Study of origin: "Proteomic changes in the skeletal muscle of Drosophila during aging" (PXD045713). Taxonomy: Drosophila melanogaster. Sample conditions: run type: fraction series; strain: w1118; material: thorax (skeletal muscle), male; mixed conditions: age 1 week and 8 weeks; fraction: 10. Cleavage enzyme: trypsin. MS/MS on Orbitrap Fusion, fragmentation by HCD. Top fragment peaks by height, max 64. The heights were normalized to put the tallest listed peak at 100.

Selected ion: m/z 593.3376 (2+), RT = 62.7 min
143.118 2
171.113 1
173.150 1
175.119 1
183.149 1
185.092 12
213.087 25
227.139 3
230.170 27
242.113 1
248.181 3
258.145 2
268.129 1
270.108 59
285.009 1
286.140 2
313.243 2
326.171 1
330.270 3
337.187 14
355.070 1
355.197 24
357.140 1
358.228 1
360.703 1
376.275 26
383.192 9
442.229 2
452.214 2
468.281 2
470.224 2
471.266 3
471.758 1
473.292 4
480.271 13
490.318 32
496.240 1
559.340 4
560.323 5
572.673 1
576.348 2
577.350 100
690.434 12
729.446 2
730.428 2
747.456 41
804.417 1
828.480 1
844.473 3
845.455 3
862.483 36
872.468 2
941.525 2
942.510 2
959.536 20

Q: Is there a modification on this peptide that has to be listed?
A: Yes, acetylation on the N-terminus and a TMT 6/10/11-plex tag on K9.

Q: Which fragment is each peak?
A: 376.28 = y1, 490.32 = y2, 577.35 = y3, 690.43 = y4, 747.46 = y5, 862.48 = y6, 959.54 = y7, 480.27 = y7^2+, 227.14 = b2, 496.24 = b5, 473.29 = y2-NH3, 559.34 = y3-H2O, 560.32 = y3-NH3, 729.45 = y5-H2O, 730.43 = y5-NH3, 844.47 = y6-H2O, 845.46 = y6-NH3, 941.53 = y7-H2O, 942.51 = y7-NH3, 471.27 = y7-H2O^2+, 471.76 = y7-NH3^2+, 143.12 = int GL-CO, 171.11 = int GL, 185.09 = int PD-CO, 213.09 = int PD, 258.15 = int GLS, 270.11 = int PDG, 286.14 = int DGL, 326.17 = int LPD, 383.19 = int LPDG, 470.22 = int PDGLS, 230.17 = intact tag

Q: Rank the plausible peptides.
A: [Acetyl]-ALPDGLSNK[TMT6plex], 0.99

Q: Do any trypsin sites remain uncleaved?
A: No missed cleavages.

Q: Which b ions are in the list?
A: b2 and b5.